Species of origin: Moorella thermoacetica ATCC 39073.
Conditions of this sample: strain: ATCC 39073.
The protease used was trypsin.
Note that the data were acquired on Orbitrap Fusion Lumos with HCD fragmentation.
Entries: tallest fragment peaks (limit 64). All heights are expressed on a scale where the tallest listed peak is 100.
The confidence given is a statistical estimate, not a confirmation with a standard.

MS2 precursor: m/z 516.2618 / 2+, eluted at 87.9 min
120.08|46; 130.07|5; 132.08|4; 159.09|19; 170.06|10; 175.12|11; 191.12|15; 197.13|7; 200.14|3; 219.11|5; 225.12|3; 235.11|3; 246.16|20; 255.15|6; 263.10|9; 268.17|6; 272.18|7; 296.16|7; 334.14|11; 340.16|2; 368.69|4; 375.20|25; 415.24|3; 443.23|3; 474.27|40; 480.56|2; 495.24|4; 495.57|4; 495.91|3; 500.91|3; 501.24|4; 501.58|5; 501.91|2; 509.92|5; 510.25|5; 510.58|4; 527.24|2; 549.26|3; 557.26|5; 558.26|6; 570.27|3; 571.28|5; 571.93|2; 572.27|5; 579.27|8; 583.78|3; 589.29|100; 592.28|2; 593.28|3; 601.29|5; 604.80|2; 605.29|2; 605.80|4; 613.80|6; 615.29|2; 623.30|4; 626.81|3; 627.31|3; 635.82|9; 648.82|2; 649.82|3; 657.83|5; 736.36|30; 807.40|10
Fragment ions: y(1) +R (175.12) | y(2) +A (246.16) | y(3) +E (375.20) | y(4) +V (474.27) | y(5) +D (589.29) | y(6) +F (736.36) | y(6) 2+ (368.69) | y(7) +A (807.40) | b(2) +[-17.0265]-QL (225.12) | b(3) +A (296.16) | b(4) +F (443.23) | b(5) +D (558.26) | y(5)-NH3 (572.27) | a(2) (197.13) | a(3) (268.17) | a(4) (415.24) | int(AF-CO) (191.12) | int(AF) (219.11) | int(FD-CO) (235.11) | int(FD) (263.10) | int(AFD) (334.14) | imm(F) (120.08)
Shortlist: {"[-17.0265]-QLAFDVEAR": "99%"}
PTMs: cyclisation to pyroglutamate on the N-terminus | Chemical formula: C46H70N12O15 | Calculated monoisotopic mass: 1030.5084 Da | Matched intensity: 67% | Bond coverage: 7 of 8 | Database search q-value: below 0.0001 | Measured neutral mass: 1030.509 Da | Residues whose order the peaks leave open: Q1-L2